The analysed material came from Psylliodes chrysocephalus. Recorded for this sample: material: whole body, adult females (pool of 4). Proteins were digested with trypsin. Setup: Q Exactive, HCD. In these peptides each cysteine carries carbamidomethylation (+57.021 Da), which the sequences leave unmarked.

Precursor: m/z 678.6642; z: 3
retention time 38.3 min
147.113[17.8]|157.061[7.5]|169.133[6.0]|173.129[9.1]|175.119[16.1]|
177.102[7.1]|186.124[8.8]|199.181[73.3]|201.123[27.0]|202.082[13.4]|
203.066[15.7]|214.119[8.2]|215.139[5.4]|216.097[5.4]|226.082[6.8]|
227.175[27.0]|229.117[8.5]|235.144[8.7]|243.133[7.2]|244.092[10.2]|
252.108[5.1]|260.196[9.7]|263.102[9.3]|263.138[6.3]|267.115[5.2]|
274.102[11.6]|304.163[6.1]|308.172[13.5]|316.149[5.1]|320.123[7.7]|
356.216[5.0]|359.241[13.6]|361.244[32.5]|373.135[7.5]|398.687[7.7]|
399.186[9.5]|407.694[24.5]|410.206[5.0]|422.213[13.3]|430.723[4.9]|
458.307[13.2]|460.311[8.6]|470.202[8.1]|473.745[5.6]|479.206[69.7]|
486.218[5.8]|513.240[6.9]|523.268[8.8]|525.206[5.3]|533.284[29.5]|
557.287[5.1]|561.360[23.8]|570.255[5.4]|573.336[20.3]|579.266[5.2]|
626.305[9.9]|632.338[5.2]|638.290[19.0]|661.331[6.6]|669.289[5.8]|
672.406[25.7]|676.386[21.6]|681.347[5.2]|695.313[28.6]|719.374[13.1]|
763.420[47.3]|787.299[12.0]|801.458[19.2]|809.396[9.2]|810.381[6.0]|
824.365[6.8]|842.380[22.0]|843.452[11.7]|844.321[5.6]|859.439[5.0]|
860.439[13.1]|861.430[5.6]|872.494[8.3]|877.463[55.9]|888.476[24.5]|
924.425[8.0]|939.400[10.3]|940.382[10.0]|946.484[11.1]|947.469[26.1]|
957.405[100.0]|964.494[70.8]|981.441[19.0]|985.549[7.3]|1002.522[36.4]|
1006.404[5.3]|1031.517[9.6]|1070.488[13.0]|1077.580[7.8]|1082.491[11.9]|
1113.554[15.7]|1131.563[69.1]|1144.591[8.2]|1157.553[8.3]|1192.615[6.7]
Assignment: LGHNTDGFDLSNSDTVTIK
Chance of being right: 0.99
Other candidates: none
Modified residues: none
Monoisotopic mass: 2032.9702 Da
Explained intensity: 53%
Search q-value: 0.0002
Protein's organism: Psylliodes chrysocephalus
Measured neutral mass: 2032.971 Da
Residues whose order the peaks leave open: L1-H3
Peak labels:
* 957.405 = b_9
* 964.494 = y_9
* 479.206 = b_9 2+
* 877.463 = y_8
* 763.420 = y_7
* 361.244 = y_3
* 695.313 = b_7
* 201.123 = int. LS
* 947.469 = y_9-NH3
* 561.360 = y_5
* 842.380 = b_8
* 676.386 = y_6
* 638.290 = b_6
* 147.113 = y_1
* 203.066 = int. SD
* 308.172 = b_3
* 202.082 = int. SN
* 422.213 = b_4
* 860.439 = y_8-NH3
* 1070.488 = b_10
* 274.102 = int. TDG
* 946.484 = y_9-H2O
* 939.400 = b_9-H2O
* 940.382 = b_9-NH3
* 260.196 = y_2
* 263.102 = int. FD
* 173.129 = int. LS-CO
* 523.268 = b_5
* 460.311 = y_4
* 229.117 = int. DL
* 470.202 = b_9-H2O 2+
* 1077.580 = y_10
* 320.123 = int. DGF
* 824.365 = b_8-H2O
* 1192.615 = y_11
* 661.331 = y_12-H2O 2+
* 473.745 = y_9-H2O 2+
* 215.139 = int. TI
* 570.255 = b_11-H2O 2+
* 216.097 = int. NT
* 579.266 = b_11 2+
* 316.149 = int. DLS
* 252.108 = int. HN
* 430.723 = y_8-NH3 2+
Further peaks fit a co-eluting peptide: LIENSEVDVAIR, charge 2, m/z 679.37; its peaks: y_1 175.119, b_2 227.175, b_3 356.216, y_3 359.241, y_4 458.307, y_5 573.336, y_6 672.406, y_8 888.476, y_9 1002.522, y_10 1131.563